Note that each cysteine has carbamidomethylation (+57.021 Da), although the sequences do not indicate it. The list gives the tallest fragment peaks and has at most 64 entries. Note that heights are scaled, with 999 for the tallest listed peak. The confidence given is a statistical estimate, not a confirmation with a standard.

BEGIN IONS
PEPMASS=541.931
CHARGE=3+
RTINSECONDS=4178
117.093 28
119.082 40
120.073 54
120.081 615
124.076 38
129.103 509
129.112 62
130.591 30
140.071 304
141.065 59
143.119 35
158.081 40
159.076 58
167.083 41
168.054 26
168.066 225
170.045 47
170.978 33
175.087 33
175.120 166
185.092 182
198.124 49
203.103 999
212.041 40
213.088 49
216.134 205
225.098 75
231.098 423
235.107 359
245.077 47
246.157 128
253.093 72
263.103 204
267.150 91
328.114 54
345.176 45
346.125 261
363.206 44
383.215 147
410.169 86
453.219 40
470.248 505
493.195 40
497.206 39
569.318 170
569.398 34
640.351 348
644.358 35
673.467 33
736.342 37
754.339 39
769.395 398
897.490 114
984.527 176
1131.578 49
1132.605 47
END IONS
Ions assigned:
120.08	imm F
175.12	y1+
198.12	internal-SK-H2O
203.10	a2+
213.09	b2-H2O+
216.13	internal-SK
225.10	internal-SH
231.10	b2+
235.11	internal-FS
245.08	internal-ED
246.16	y2+
263.10	internal-DF
328.11	b3-H2O+
345.18	internal-SKE
346.13	b3+
363.21	internal-FSK
383.22	y3+
410.17	internal-DFF
453.22	y4-NH3+
470.25	y4+
493.20	b4+
497.21	internal-DFFS
569.32	y5+
640.35	y6+
769.40	y7+
897.49	y8+
984.53	y9+
1131.58	y10+
Sequence: TEDFFSKEAVSHAR - secure
Mods: none
Molecular formula: C71H106N20O24
Share of listed intensity explained: 72%
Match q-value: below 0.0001
Protein: Uncharacterized protein (LtaPh_1802151, A0A640KF99)
Location: 36-49

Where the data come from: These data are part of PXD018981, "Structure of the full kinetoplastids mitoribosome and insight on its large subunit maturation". Organisms in this study: Leishmania tarentolae and Trypanosoma cruzi cruzi. Peptides were generated by digestion with trypsin. Instrument: Q Exactive.